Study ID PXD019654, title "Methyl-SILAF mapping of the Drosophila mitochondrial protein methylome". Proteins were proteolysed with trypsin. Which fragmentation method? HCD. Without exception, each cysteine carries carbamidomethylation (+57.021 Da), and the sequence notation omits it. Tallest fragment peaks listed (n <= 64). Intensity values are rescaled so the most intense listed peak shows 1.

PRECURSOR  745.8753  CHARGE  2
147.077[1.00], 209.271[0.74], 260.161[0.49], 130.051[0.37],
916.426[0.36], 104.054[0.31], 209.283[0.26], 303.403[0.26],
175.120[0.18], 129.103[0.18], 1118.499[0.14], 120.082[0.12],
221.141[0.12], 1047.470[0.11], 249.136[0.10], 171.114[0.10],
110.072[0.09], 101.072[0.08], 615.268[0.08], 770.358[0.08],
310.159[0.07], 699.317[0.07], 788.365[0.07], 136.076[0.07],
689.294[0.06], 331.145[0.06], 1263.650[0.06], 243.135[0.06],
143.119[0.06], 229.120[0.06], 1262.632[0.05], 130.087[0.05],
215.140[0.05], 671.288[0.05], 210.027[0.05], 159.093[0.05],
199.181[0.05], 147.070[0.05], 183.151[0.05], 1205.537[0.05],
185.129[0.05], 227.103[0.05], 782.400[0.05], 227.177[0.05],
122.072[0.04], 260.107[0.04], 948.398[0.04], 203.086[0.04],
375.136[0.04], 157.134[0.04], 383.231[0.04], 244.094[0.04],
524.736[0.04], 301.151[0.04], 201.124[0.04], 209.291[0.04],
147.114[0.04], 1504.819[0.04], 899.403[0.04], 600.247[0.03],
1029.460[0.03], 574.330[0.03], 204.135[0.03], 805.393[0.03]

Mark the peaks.
147.077 -> y1; 260.161 -> y2; 130.051 -> y1-NH3; 916.426 -> b9; 104.054 -> imm M; 1118.499 -> b11; 1047.470 -> b10; 171.114 -> b2; 101.072 -> imm Q; 770.358 -> b8-H2O; 699.317 -> b7-H2O; 788.365 -> b8; 331.145 -> int AMQ; 243.135 -> y2-NH3; 143.119 -> a2; 199.181 -> int LL-CO; 185.129 -> int AL; 227.177 -> int LL; 260.107 -> int MQ; 203.086 -> int AM; 375.136 -> int MQD; 157.134 -> int AL-CO; 244.094 -> int QD; 301.151 -> int TAQ; 899.403 -> b9-NH3; 1029.460 -> b10-H2O

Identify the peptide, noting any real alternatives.
1) VAMQDATAQMALLQ: 0.99